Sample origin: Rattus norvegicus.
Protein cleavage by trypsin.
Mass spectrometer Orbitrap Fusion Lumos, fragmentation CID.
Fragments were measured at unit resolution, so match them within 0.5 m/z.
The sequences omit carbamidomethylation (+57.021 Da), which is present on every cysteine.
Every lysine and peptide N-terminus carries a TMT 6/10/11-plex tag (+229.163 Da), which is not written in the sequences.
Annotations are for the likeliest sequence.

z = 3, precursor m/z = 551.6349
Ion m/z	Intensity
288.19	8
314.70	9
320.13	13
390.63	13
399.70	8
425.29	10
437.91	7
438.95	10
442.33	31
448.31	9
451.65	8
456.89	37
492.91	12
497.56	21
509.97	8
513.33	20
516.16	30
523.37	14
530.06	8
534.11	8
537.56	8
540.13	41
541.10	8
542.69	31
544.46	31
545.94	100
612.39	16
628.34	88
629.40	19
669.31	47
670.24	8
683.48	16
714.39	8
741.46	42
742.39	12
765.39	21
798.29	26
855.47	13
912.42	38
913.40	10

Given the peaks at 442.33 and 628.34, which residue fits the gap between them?
The residue mass of tryptophan (W) is 186.08, which matches the gap of 186.01.

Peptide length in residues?
It has 11 residues.

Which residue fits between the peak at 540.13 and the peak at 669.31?
Measured gap 129.18 versus residue mass 129.04: a match to glutamate (E).

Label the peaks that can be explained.
- 288.19: y2
- 314.70: b3^2
- 390.63: y6-18^2
- 399.70: y6^2
- 425.29: y3
- 437.91: y10^3
- 442.33: b2
- 456.89: y7^2
- 492.91: b6^2
- 513.33: y8^2
- 540.13: y4
- 541.10: y4 isotope
- 545.94: prec-18^3
- 628.34: b3
- 629.40: b3 isotope
- 669.31: y5
- 670.24: y5 isotope
- 683.48: b9^2
- 741.46: b4
- 742.39: b4 isotope
- 798.29: y6
- 855.47: b5
- 912.42: y7
- 913.40: y7 isotope

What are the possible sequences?
LVWINEEDHLR
Assignment confidence: 99%